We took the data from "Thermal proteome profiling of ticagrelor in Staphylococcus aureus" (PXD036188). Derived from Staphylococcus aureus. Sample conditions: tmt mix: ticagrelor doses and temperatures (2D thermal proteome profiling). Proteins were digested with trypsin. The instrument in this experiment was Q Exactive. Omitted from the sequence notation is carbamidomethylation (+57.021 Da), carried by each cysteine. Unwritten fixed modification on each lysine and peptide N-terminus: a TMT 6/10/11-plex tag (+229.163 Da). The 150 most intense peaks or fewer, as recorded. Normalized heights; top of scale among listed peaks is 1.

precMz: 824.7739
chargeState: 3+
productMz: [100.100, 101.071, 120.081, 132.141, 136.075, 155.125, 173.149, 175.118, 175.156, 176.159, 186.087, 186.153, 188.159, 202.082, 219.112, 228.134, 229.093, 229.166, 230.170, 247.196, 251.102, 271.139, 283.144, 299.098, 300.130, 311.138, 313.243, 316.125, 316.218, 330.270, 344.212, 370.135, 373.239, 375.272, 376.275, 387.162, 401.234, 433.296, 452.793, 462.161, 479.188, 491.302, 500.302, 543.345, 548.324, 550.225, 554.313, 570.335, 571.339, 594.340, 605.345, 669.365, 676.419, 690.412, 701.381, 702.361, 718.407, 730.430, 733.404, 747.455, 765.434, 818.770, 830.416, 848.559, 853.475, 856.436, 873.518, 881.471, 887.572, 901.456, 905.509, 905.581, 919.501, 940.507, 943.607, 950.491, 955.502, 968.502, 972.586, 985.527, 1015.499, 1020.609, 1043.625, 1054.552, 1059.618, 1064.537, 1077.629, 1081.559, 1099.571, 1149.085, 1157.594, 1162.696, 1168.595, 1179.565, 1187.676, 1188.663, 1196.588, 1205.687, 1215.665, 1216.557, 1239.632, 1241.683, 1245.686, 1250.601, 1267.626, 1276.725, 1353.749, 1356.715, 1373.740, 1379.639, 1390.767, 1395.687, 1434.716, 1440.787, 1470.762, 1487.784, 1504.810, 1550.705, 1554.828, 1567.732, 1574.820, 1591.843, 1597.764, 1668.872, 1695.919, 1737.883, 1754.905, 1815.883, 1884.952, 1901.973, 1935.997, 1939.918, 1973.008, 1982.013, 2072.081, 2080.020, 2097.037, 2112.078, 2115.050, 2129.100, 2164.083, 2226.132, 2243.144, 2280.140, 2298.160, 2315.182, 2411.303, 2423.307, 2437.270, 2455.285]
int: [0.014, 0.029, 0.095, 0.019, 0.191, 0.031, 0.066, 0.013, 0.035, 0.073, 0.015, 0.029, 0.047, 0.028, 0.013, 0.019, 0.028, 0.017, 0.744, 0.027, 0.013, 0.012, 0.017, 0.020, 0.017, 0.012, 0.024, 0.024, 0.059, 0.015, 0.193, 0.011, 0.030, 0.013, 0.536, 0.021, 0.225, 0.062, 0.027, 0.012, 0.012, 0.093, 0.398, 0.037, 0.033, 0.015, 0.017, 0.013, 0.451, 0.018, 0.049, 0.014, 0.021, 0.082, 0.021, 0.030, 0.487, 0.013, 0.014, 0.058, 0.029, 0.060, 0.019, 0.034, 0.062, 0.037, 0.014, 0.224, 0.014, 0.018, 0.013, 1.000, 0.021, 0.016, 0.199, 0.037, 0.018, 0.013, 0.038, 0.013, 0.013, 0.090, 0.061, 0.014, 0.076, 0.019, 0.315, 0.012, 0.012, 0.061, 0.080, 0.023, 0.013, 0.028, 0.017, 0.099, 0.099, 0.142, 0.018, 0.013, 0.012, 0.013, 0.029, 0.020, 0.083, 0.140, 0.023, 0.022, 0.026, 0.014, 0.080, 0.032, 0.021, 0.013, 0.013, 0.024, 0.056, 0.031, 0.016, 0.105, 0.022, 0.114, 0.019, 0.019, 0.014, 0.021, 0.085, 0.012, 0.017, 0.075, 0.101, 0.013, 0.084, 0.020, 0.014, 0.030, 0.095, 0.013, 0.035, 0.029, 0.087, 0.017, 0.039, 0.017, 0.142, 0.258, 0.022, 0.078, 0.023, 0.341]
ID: NGVAFYSNNAQGDGKDK (confident)
PTMs: only the fixed ones
Molecular formula: C99[13C]12H173N26[15N]3O34
Calculated mass: 2471.3013 Da
Precursor mass error: -0.6 ppm
Intensity explained: 72%
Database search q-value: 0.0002
Observed mass: 2471.300 Da
Residues the ladder does not order: none
Ions assigned: Q immonium = 101.071, F immonium = 120.081, Y immonium = 136.075, NA internal = 186.087, SN internal = 202.082, AF internal = 219.112, GVA internal = 228.134, NN internal = 229.093, tag ion = 230.170, YS internal = 251.102, FY-CO internal = 283.144, NNA internal = 300.130, FY internal = 311.138, SNN internal = 316.125, a_1 = 316.218, b_1 = 344.212, a_2 = 373.239, y_1 = 376.275, SNNA internal = 387.162, b_2 = 401.234, YSNN internal = 479.188, y_2 = 491.302, b_3 = 500.302, a_4 = 543.345, b_4-NH3 = 554.313, b_4 = 571.339, y_7-H2O++ = 594.340, a_5 = 690.412, b_5-NH3 = 701.381, b_5 = 718.407, prec-H2O+++ = 818.770, y_3 = 848.559, a_6 = 853.475, b_6 = 881.471, y_4-H2O = 887.572, y_4 = 905.581, a_7 = 940.507, b_7-H2O = 950.491, b_7 = 968.502, y_5 = 1020.609, y_6-H2O = 1059.618, b_8-H2O = 1064.537, y_6 = 1077.629, a_9 = 1168.595, b_9-NH3 = 1179.565, y_7-H2O = 1187.676, y_7-NH3 = 1188.663, b_9 = 1196.588, y_7 = 1205.687, a_10 = 1239.632, b_10-NH3 = 1250.601, b_10 = 1267.626, y_8 = 1276.725, y_9-NH3 = 1373.740, y_9 = 1390.767, b_11 = 1395.687, y_10-NH3 = 1487.784, y_10 = 1504.810, b_13-NH3 = 1550.705, b_13 = 1567.732, y_11-NH3 = 1574.820, y_11 = 1591.843, y_12-NH3 = 1737.883, y_12 = 1754.905, y_13-NH3 = 1884.952, y_13 = 1901.973, y_14 = 1973.008, b_15 = 1982.013, y_15 = 2072.081, b_16-NH3 = 2080.020, b_16 = 2097.037, y_16-NH3 = 2112.078, y_16 = 2129.100